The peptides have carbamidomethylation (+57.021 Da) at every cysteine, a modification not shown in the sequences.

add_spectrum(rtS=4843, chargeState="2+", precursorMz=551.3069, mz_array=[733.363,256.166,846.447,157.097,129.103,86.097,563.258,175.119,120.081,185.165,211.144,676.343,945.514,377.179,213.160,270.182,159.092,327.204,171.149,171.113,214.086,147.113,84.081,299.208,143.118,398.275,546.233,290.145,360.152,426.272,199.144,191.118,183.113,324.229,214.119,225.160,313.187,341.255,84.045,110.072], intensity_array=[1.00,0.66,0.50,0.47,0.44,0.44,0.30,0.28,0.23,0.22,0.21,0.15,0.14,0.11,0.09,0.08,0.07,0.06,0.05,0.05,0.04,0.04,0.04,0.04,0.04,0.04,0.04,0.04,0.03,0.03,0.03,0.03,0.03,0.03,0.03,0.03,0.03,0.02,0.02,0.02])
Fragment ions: 175.12 y1, 290.15 y2, 377.18 y3, 563.26 y4, 676.34 y5, 733.36 y6, 846.45 y7, 945.51 y8, 157.10 b2, 256.17 b3, 426.27 b5, 360.15 y3-NH3, 546.23 y4-NH3, 129.10 a2, 398.28 a5, 143.12 int(LG-CO), 171.11 int(LG), 171.15 int(VV-CO), 185.17 int(VL-CO), 199.14 int(VV), 213.16 int(VL), 270.18 int(VLG), 86.10 imm. L/I, 159.09 imm. W
Assignment: GVVLGLWSDR (prob. 99%)
PTMs: none; Molecular formula: C50H80N14O14; Calculated mass: 1100.5978 Da; Intensity explained: 85%; Bonds covered: 8 of 9; From protein: Ribonuclease 3 (rnc, A1AZ39); Position in protein: 150-159; Organism: Paracoccus denitrificans; Measured neutral mass: 1100.599 Da; Stretches of unproven order: G1-V2

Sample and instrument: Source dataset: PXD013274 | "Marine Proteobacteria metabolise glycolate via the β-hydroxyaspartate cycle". The sample was taken from Paracoccus denitrificans PD1222. The sample: strain: PD1222; material: cells; time: mid-exponential phase; extract: SDS lysate, tryptic peptides (SP3). enzyme=trypsin. What were the spectra measured on? Q Exactive.